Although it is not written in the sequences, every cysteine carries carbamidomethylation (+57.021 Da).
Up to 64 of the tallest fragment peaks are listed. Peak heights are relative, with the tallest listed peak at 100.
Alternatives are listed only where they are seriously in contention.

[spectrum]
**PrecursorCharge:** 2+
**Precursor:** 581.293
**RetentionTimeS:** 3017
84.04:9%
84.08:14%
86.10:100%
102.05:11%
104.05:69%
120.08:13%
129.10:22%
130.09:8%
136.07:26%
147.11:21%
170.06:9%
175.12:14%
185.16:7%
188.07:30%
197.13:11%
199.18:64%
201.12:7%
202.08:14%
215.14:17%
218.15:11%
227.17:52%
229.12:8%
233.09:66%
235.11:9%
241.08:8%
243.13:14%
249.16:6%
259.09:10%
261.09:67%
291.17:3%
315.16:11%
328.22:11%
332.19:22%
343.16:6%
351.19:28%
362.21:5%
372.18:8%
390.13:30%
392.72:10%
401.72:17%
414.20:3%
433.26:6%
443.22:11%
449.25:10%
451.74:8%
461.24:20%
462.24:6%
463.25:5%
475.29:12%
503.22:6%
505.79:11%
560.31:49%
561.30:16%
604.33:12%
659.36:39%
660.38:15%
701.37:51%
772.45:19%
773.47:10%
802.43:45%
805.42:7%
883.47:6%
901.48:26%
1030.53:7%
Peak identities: 84.04 [immonium E-18], 84.08 [immonium K-17], 86.10 [immonium L/I], 102.05 [immonium E], 104.05 [immonium M], 129.10 [y1-18], 130.09 [y1-17], 147.11 [y1], 201.12 [y2-17], 215.14 [internal EL-28], 218.15 [y2], 229.12 [internal VE], 233.09 [a2], 243.13 [internal EL], 261.09 [b2], 315.16 [y3-17], 332.19 [y3], 343.16 [internal VEN], 372.18 [internal EEL], 390.13 [b3], 414.20 [internal VENA], 443.22 [y4-18], 461.24 [y4], 503.22 [b4], 560.31 [y5], 659.36 [y6], 772.45 [y7], 883.47 [y8-18], 901.48 [y8], 1030.53 [y9]
Best hit: MEELVVENAK
Posterior probability: 99%
Modifications: none
Chemical formula: C49H84N12O18S
Matched intensity: 56%
Bonds covered: 9 of 9
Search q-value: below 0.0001
Source protein: Glyoxylate reductase 1 (GOR1, P53839)
Protein positions: 313-322
Species: Saccharomyces cerevisiae
Neutral mass: 1160.571 Da

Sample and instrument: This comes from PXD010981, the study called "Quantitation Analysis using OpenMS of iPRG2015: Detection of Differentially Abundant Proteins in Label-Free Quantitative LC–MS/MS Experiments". The sample was sourced from Saccharomyces cerevisiae. The sample: strain: S288c (ATCC 204508); material: tryptic digest of whole cells with spiked-in protein digests; spike-in mixture: sample 1. The peptides result from digestion with trypsin. Acquisition details: instrument Q Exactive, fragmentation HCD.